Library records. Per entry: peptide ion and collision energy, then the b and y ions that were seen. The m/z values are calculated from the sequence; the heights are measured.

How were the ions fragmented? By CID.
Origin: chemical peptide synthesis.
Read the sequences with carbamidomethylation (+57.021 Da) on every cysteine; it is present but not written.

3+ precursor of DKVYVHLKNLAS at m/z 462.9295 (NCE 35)
244.129 -- 7 <b2>
343.198 -- 7 <b3>
371.698 -- 25 <b6++>
391.730 -- 18 <y7++>
404.214 -- 4 <y4>
428.240 -- 100 <b7++>
441.264 -- 57 <y8++>
506.261 -- 11 <b4>
522.795 -- 7 <y9++>
532.309 -- 11 <y5>
549.309 -- 7 <b9++>
572.330 -- 43 <y10++>
605.329 -- 21 <b5>
641.369 -- 68 <b11++>
645.393 -- 21 <y6>

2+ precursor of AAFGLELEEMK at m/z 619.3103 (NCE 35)
278.153 -- 5 <y2>
290.150 -- 3 <b3>
347.171 -- 4 <b4>
389.686 -- 6 <y6++>
407.196 -- 11 <y3>
446.228 -- 1 <y7++>
460.255 -- 13 <b5>
536.238 -- 18 <y4>
548.273 -- 100 <y9++>
583.792 -- 7 <y10++>
589.298 -- 11 <b6>
649.323 -- 19 <y5>
702.382 -- 10 <b7>
778.365 -- 37 <y6>
831.425 -- 10 <b8>
891.449 -- 12 <y7>
948.471 -- 27 <y8>
960.467 -- 7 <b9>
1091.508 -- 9 <b10>
1095.539 -- 10 <y9>

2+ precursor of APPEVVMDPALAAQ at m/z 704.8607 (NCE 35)
218.114 -- 8 <y2>
289.151 -- 6 <y3>
395.193 -- 3 <b4>
402.235 -- 3 <y4>
473.272 -- 13 <y5>
494.261 -- 14 <b5>
570.325 -- 30 <y6>
593.329 -- 14 <b6>
685.352 -- 39 <y7>
724.370 -- 35 <b7>
816.392 -- 15 <y8>
839.397 -- 28 <b8>
915.460 -- 23 <y9>
936.450 -- 29 <b9>
1007.487 -- 7 <b10>
1014.529 -- 4 <y10>
1120.571 -- 34 <b11>
1191.608 -- 57 <b12>
1262.645 -- 100 <b13>

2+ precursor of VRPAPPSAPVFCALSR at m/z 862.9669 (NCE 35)
256.177 -- 6 <b2>
353.230 -- 2 <b3>
375.235 -- 2 <y3>
424.267 -- 8 <b4>
437.251 -- 2 <b9++>
446.272 -- 2 <y4>
475.250 -- 2 <y8++>
486.785 -- 2 <b10++>
510.768 -- 2 <y9++>
521.319 -- 2 <b5>
560.319 -- 1 <b11++>
602.811 -- 4 <y11++>
606.303 -- 2 <y5>
618.372 -- 1 <b6>
640.334 -- 4 <b12++>
651.337 -- 72 <y12++>
675.853 -- 7 <b13++>
686.856 -- 1 <y13++>
705.404 -- 6 <b7>
732.395 -- 4 <b14++>
735.382 -- 4 <y14++>
753.371 -- 5 <y6>
775.911 -- 2 <b15++>
776.441 -- 13 <b8>
813.433 -- 6 <y15++>
949.492 -- 21 <y8>
972.562 -- 7 <b10>
1020.530 -- 6 <y9>
1107.562 -- 6 <y10>
1119.631 -- 8 <b11>
1204.614 -- 13 <y11>
1279.662 -- 4 <b12>
1301.667 -- 44 <y12>
1350.699 -- 6 <b13>
1372.704 -- 3 <y13>
1463.783 -- 5 <b14>
1469.757 -- 100 <y14>
1550.815 -- 8 <b15>

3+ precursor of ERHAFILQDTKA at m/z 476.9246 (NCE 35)
212.109 -- 3 <b3++>
218.150 -- 4 <y2>
247.627 -- 6 <b4++>
281.645 -- 4 <y5++>
286.151 -- 3 <b2>
319.198 -- 47 <y3>
321.161 -- 40 <b5++>
338.187 -- 20 <y6++>
377.703 -- 73 <b6++>
394.729 -- 9 <y7++>
423.210 -- 10 <b3>
434.225 -- 100 <y4>
468.263 -- 20 <y8++>
494.247 -- 17 <b4>
498.275 -- 23 <b8++>
503.782 -- 2 <y9++>
555.788 -- 65 <b9++>
562.283 -- 52 <y5>
572.311 -- 3 <y10++>
606.312 -- 31 <b10++>
641.315 -- 78 <b5>
650.362 -- 5 <y11++>
670.359 -- 12 <b11++>
675.367 -- 62 <y6>
754.399 -- 32 <b6>
788.451 -- 20 <y7>
867.484 -- 8 <b7>
935.520 -- 2 <y8>

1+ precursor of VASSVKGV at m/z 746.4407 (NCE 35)
258.145 -- 13 <b3>
303.203 -- 77 <y3>
345.177 -- 15 <b4>
402.271 -- 20 <y4>
444.245 -- 53 <b5>
489.303 -- 22 <y5>
572.340 -- 30 <b6>
629.362 -- 100 <b7>
647.372 -- 10 <y7>

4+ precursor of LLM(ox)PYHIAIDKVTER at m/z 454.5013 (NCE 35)
227.175 -- 5 <b2>
316.690 -- 2 <y5++>
374.211 -- 2 <b3>
386.197 -- 2 <b6++>
405.209 -- 2 <y3>
442.739 -- 1 <b7++>
466.264 -- 3 <y8++>
481.265 -- 24 <y12+++>
504.278 -- 2 <y4>
522.806 -- 3 <y9++>
530.277 -- 100 <y13+++>
567.971 -- 17 <y14+++>
591.336 -- 2 <y10++>
721.394 -- 9 <y12++>

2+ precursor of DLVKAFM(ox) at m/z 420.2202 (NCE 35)
166.053 -- 8 <y1>
229.118 -- 43 <b2>
306.165 -- 1 <y5++>
313.122 -- 4 <y2>
328.187 -- 19 <b3>
362.707 -- 3 <y6++>
384.159 -- 15 <y3>
456.282 -- 2 <b4>
512.254 -- 35 <y4>
527.319 -- 4 <b5>
611.322 -- 100 <y5>
674.387 -- 9 <b6>

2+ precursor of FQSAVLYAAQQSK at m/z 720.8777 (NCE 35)
234.145 -- 4 <y2>
276.134 -- 27 <b2>
362.203 -- 12 <y3>
363.166 -- 5 <b3>
434.203 -- 5 <b4>
490.262 -- 30 <y4>
533.272 -- 24 <b5>
561.299 -- 47 <y5>
583.314 -- 1 <y11++>
632.336 -- 61 <y6>
646.356 -- 36 <b6>
795.400 -- 95 <y7>
809.419 -- 22 <b7>
880.456 -- 24 <b8>
908.484 -- 100 <y8>
951.493 -- 26 <b9>
1007.552 -- 35 <y9>
1078.589 -- 15 <y10>
1079.552 -- 21 <b10>
1165.621 -- 75 <y11>
1207.611 -- 12 <b11>
1294.643 -- 13 <b12>

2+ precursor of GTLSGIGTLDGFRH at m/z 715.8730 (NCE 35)
312.178 -- 7 <y2>
359.193 -- 4 <b4>
416.214 -- 3 <b5>
423.217 -- 1 <y7++>
451.728 -- 4 <y8++>
459.246 -- 6 <y3>
508.270 -- 3 <y9++>
516.268 -- 44 <y4>
529.298 -- 11 <b6>
536.780 -- 11 <y10++>
580.296 -- 31 <y11++>
586.320 -- 20 <b7>
631.295 -- 27 <y5>
636.838 -- 26 <y12++>
638.338 -- 6 <b13++>
687.367 -- 11 <b8>
744.379 -- 17 <y6>
800.451 -- 5 <b9>
845.426 -- 22 <y7>
902.448 -- 100 <y8>
915.478 -- 12 <b10>
972.500 -- 8 <b11>
1015.532 -- 13 <y9>
1072.553 -- 22 <y10>
1119.568 -- 2 <b12>
1159.585 -- 11 <y11>
1272.670 -- 1 <y12>
1275.669 -- 26 <b13>